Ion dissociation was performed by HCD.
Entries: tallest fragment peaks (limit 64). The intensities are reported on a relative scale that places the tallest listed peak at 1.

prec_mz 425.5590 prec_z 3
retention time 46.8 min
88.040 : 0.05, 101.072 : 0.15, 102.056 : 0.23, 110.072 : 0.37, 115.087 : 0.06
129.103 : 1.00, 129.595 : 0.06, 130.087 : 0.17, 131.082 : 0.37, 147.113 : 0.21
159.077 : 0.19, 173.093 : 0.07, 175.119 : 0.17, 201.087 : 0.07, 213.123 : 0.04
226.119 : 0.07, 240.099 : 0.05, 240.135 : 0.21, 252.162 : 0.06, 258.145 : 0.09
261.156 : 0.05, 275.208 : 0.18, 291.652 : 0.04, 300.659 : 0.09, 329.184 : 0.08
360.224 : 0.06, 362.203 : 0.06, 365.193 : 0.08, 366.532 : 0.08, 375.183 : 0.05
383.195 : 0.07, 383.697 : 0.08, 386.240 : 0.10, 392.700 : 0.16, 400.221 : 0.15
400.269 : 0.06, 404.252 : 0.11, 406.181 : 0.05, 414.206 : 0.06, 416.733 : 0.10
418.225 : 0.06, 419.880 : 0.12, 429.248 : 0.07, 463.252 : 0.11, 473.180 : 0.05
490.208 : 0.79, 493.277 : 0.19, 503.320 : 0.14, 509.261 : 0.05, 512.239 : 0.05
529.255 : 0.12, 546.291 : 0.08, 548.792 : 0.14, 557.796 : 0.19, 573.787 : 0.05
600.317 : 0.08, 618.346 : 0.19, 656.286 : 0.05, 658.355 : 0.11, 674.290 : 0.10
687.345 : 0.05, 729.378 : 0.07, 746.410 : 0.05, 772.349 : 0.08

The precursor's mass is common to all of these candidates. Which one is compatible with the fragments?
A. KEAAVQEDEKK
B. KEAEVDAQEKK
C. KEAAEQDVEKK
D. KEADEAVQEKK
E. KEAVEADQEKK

C: KEAAEQDVEKK. b and y ions matched in the spectrum: 8 for A, 7 for B, 13 for C, 7 for D and 7 for E.

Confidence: firm, 99%
Annotation: {"129.103": "y(1)-H2O", "102.056": "imm(E)", "147.113": "y(1)", "240.135": "b(2)-H2O", "618.346": "y(5)", "275.208": "y(2)", "130.087": "y(1)-NH3", "101.072": "imm(Q)", "400.221": "b(4)", "503.320": "y(4)", "419.880": "p-NH3^3", "404.252": "y(3)", "386.240": "y(3)-H2O", "258.145": "b(2)", "365.193": "y(6)-NH3^2", "772.349": "b(7)", "329.184": "b(3)", "729.378": "y(6)-NH3", "383.195": "b(4)-NH3", "129.595": "y(2)-NH3^2", "252.162": "y(4)^2", "509.261": "y(9)^2", "512.239": "b(5)-NH3", "746.410": "y(6)", "573.787": "y(10)^2", "88.040": "imm(D)"}